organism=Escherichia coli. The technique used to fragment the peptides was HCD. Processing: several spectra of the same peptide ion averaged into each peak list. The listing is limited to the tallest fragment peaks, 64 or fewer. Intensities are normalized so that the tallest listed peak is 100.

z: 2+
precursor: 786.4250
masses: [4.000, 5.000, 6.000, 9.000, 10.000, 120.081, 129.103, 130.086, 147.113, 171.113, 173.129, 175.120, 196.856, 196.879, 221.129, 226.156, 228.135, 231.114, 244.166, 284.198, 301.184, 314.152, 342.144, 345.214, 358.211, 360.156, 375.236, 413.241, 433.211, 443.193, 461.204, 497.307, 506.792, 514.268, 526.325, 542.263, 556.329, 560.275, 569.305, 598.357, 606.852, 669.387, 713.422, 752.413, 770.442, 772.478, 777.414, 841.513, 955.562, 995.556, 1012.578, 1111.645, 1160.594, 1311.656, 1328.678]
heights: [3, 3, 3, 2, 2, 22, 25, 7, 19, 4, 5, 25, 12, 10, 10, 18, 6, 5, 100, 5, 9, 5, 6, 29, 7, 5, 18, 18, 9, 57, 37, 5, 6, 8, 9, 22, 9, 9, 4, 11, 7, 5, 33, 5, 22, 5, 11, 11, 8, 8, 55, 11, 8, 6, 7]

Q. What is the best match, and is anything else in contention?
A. Q[-17.0265]TFTVGNKPTAVTPK (prob. 99%)

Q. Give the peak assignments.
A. 147.113 y1; 244.166 y2; 345.214 y3; 713.422 y7; 841.513 y8; 955.562 y9; 1012.578 y10; 506.792 y10 2+; 1111.645 y11; 556.329 y11 2+; 606.852 y12 2+; 360.156 b3; 461.204 b4; 560.275 b5; 1328.678 b13; 129.103 y1-H2O; 130.086 y1-NH3; 226.156 y2-H2O; 497.307 y5-H2O; 598.357 y6-H2O; 995.556 y10-NH3; 342.144 b3-H2O; 443.193 b4-H2O; 542.263 b5-H2O; 1311.656 b13-NH3; 433.211 a4; 777.414 precursor-H2O 2+; 171.113 int. AV; 120.081 Imm-F

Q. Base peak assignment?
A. Ion y2 is the peak at m/z 244.166: the last 2 residues (PK), charge 1+.

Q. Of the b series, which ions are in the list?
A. b3, b4, b5 and b13.